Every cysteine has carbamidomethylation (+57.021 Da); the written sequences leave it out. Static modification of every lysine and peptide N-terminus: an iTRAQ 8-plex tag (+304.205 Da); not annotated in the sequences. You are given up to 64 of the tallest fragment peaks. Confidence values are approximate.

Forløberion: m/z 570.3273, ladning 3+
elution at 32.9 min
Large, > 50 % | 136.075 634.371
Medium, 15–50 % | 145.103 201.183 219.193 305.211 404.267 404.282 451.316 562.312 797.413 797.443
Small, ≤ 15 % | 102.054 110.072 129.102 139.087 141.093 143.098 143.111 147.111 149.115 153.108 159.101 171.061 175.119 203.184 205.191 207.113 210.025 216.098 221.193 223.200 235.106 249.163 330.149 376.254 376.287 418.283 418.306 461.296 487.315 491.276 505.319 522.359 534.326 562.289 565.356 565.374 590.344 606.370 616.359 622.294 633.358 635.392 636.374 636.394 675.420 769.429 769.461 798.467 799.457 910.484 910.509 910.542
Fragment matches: {"y1": 451.316, "y2": 565.356, "y3": 636.394, "y4": 799.457, "b1": 404.282, "b2": 505.319, "b3": 634.371, "b4": 797.443, "b5": 910.509, "b2-H2O": 487.315, "b3-H2O": 616.359, "a1": 376.287, "a3": 606.370, "int(YA-CO)": 207.113, "int(YA)": 235.106, "E immonium": 102.054, "Y immonium": 136.075, "intact tag": 305.211}
Rank 1: VTEYLYANK, probability 0.99
Modifications: only the fixed ones
Precursor mass error: -3.3 ppm
Matched intensity: 51%
Bond coverage: 8 of 8
Taxon: Felis catus
Neutral mass: 1707.960 Da
Order not shown by the fragments: none

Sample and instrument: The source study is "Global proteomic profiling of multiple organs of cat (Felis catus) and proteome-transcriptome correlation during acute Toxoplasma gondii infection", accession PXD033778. This sample is of Felis catus origin. Recorded for this sample: time: 7 days post-infection. Enzyme used for proteolysis: trypsin. Spectra from TripleTOF 5600.